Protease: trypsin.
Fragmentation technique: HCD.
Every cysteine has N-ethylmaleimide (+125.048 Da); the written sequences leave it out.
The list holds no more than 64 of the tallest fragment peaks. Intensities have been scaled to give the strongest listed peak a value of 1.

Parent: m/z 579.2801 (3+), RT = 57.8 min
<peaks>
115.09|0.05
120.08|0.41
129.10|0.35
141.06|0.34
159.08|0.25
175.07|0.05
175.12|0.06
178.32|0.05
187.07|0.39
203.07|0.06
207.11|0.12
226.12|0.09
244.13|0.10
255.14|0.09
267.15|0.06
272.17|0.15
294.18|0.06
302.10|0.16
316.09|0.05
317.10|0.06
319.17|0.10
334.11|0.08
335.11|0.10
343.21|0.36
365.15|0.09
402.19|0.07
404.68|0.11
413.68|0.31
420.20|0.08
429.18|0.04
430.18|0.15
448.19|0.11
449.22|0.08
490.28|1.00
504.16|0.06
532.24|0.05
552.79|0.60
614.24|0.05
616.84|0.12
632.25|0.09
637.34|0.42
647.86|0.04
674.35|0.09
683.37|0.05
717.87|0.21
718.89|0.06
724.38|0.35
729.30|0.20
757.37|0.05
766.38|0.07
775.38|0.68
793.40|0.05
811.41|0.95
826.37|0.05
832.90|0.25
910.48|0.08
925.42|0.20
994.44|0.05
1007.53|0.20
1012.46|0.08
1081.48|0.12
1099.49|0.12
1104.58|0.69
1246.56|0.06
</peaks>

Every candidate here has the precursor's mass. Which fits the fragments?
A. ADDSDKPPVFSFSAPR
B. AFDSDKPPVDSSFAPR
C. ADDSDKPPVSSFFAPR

Best fit: C

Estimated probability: 0.99
Matched peaks:
mz,ion
120.08,immonium F
159.08,a2
175.07,int SS
175.12,y1
187.07,b2
203.07,int DS
244.13,int DK
255.14,y2-NH3
272.17,y2
294.18,int PPV
302.10,b3
319.17,y5²⁺
343.21,y3
365.15,b7²⁺
404.68,b8-H2O²⁺
413.68,b8²⁺
490.28,y4
504.16,b5
552.79,y10²⁺
614.24,b6-H2O
616.84,y11²⁺
632.25,b6
637.34,y5
674.35,y12²⁺
717.87,y13²⁺
724.38,y6
729.30,b7
766.38,y14-H2O²⁺
775.38,y14²⁺
793.40,y7-H2O
811.41,y7
832.90,y15²⁺
910.48,y8
925.42,b9
994.44,b10-H2O
1007.53,y9
1012.46,b10
1081.48,b11-H2O
1099.49,b11
1104.58,y10
1246.56,b12